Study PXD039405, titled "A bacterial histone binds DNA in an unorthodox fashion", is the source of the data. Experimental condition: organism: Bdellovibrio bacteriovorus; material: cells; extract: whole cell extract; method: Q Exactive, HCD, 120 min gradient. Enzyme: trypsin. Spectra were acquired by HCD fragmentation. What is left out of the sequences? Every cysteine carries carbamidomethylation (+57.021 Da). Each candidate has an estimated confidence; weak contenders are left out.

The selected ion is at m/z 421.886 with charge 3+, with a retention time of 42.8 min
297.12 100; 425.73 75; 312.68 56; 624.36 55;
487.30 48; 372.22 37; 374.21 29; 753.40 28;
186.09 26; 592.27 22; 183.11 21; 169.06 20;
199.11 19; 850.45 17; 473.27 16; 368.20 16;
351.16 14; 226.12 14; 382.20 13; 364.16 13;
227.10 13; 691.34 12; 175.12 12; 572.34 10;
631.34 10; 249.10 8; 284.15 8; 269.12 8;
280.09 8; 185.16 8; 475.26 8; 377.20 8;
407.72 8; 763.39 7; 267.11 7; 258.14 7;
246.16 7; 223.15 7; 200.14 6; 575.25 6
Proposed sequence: EGQVPEHIQAR, probability 99%
Modifications: none
Molecular formula: C53H86N18O18
Calculated monoisotopic mass: 1262.6367 Da
Intensity explained: 70%
Protein: Uncharacterized protein (B9G79_15585, A0A1Z3NBN6)
Residues: 360-370
Species: Bdellovibrio bacteriovorus
Neutral mass: 1262.636 Da
Peak annotations:
* 169.06 = b2-H2O
* 175.12 = y1
* 186.09 = int. GQ
* 199.11 = int. PE-CO
* 227.10 = int. PE
* 246.16 = y2
* 249.10 = int. EH-H2O
* 267.11 = int. EH
* 297.12 = b3-H2O
* 312.68 = y5++
* 364.16 = int. PEH
* 368.20 = y6-H2O++
* 374.21 = y3
* 377.20 = y6++
* 425.73 = y7++
* 475.26 = y8++
* 487.30 = y4
* 624.36 = y5
* 753.40 = y6
* 850.45 = y7